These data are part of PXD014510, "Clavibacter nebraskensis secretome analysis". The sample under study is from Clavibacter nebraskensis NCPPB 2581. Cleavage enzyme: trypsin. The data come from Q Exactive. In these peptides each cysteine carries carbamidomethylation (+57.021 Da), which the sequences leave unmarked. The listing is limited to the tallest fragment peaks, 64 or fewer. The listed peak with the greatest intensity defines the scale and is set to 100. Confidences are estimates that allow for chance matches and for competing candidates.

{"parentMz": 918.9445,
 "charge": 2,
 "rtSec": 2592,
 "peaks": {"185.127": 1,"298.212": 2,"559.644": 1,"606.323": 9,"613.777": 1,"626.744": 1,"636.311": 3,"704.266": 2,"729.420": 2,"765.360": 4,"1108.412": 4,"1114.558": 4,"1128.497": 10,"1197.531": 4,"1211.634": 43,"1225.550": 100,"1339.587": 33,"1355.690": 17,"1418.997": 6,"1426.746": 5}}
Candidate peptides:
1. LALAENPTFDEGTTMAR (90%)
Elemental formula: C78H125N21O28S; Calculated monoisotopic mass: 1835.8724 Da; Explained intensity: 61%; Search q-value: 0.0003; Order not fixed by the main ion series: L1-A2, A4-E5, T8-D10, G12-R17
Peak labels: 636.311 [y6], 765.360 [y7], 1128.497 [y10], 1225.550 [y11], 1339.587 [y12], 185.127 [b2], 298.212 [b3]